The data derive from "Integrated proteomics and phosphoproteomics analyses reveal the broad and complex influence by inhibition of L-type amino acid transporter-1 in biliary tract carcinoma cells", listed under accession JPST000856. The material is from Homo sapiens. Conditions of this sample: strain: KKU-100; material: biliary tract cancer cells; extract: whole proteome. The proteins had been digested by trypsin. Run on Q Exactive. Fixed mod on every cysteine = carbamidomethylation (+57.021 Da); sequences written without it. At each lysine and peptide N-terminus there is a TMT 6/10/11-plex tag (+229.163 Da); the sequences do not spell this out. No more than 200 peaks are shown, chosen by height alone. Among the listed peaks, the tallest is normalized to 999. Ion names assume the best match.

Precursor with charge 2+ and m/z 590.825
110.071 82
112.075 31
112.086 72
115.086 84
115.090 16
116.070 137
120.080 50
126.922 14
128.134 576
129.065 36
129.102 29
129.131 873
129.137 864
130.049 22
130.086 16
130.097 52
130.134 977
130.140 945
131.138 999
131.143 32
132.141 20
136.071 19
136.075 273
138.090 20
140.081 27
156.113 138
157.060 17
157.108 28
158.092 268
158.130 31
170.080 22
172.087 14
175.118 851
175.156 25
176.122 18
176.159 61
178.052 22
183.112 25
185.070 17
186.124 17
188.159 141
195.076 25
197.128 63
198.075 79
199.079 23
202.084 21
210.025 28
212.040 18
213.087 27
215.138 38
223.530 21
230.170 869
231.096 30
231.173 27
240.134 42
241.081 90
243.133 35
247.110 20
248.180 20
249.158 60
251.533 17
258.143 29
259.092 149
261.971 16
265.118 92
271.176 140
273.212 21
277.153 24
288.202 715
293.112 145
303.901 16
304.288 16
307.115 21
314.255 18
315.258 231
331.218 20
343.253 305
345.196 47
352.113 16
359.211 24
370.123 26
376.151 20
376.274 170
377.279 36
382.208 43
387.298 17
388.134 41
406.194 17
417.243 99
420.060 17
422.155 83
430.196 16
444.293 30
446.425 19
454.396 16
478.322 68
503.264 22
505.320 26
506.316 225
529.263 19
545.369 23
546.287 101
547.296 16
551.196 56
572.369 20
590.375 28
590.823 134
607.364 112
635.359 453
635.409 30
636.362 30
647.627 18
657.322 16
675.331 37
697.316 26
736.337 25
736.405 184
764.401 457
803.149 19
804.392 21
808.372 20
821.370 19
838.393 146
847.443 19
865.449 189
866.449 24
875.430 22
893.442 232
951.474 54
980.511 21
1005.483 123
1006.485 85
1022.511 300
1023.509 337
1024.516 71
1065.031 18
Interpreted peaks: 175.118 y1 +R, 288.202 y2 +I, 417.243 y3 +E, 546.287 y4 +E, 675.331 y5 +E, 838.393 y6 +Y, 343.253 b1 +L, 506.316 b2 +Y, 635.359 b3 +E, 764.401 b4 +E, 893.442 b5 +E, 157.108 y1-H2O, 158.092 y1-NH3, 271.176 y2-NH3, 529.263 y4-NH3, 657.322 y5-H2O, 821.370 y6-NH3, 875.430 b5-H2O, 315.258 a1, 478.322 a2, 607.364 a3, 736.405 a4, 865.449 a5, 590.823 parent²⁺, 215.138 internal EI-CO, 231.096 internal EE-CO, 241.081 internal EE-H2O, 243.133 internal EI, 259.092 internal EE, 265.118 internal YE-CO, 293.112 internal YE, 370.123 internal EEE-H2O, 388.134 internal EEE, 422.155 internal YEE, 551.196 internal YEEE, 112.086 immonium R-NH3, 136.075 immonium Y, 230.170 whole tag, 128.134 reporter, 129.131 reporter, 129.137 reporter, 130.134 reporter, 130.140 reporter, 131.138 reporter, 131.143 reporter, 132.141 reporter 13C, 176.122 y1 13C, 231.173 whole tag 13C, 636.362 b3 13C, 866.449 a5 13C
Best candidate: LYEEEIR
Certainty: moderate
Could also be: LYEEELR (very weak)
The sequence fits with Ile and with Leu.
Measured neutral mass: 1179.635 Da